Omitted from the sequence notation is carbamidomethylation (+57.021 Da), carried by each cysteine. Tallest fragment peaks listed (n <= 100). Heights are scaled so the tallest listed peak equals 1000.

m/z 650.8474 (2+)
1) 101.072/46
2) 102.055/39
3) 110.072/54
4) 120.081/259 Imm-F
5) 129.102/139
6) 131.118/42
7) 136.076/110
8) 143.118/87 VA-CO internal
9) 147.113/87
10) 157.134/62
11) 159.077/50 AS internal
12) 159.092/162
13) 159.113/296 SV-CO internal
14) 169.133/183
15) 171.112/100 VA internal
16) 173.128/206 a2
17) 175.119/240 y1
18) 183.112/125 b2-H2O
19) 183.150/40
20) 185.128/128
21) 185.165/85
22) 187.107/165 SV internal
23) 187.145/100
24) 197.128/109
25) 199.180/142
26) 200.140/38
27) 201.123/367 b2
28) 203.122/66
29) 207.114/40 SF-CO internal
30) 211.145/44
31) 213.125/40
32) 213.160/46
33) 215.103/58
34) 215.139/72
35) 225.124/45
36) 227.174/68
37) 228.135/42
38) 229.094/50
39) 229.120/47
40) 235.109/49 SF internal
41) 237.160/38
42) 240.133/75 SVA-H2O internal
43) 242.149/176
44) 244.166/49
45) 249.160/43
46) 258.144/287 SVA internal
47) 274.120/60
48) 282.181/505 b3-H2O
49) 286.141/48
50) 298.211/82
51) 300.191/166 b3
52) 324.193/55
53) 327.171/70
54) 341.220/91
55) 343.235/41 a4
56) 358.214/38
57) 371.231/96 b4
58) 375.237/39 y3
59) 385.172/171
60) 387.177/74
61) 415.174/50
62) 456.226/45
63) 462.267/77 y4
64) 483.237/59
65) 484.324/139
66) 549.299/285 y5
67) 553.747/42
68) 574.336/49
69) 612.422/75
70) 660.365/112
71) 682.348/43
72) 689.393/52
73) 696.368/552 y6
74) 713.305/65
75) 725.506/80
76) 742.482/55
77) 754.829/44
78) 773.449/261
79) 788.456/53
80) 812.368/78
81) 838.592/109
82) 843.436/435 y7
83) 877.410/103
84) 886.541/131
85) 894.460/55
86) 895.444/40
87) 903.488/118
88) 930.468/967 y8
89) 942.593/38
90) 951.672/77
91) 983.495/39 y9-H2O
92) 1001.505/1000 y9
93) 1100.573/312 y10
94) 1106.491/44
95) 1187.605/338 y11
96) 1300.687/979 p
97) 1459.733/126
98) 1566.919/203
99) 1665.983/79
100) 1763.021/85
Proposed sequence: ISVASFFSSSIR [99%]
Modifications: none | Theoretical neutral mass: 1299.6823 Da | Error: -1.6 ppm | Bonds covered: 10 of 11 | Neutral mass: 1299.680 Da | Order not shown by the fragments: S10-I11

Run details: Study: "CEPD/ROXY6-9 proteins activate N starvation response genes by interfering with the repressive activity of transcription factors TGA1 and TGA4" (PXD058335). The sample was prepared from Arabidopsis thaliana. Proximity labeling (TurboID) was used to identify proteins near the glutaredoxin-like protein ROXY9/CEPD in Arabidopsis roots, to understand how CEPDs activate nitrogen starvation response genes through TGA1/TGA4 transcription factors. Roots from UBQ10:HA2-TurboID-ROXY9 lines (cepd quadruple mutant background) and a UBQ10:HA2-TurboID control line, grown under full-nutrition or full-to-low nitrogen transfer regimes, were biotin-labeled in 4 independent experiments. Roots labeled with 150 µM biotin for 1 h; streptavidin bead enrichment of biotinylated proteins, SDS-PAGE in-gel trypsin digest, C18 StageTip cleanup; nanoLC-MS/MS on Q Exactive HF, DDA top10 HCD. The sample: strain: Col-0; material: root; treatment: biotin 150 µM, 1 h; extract: streptavidin pull-down of biotinylated proteins. Proteolysis: trypsin. Data acquired on Q Exactive HF. These are deconvoluted peaks, so an ion of higher charge, the precursor included, can appear at its 1+ m/z.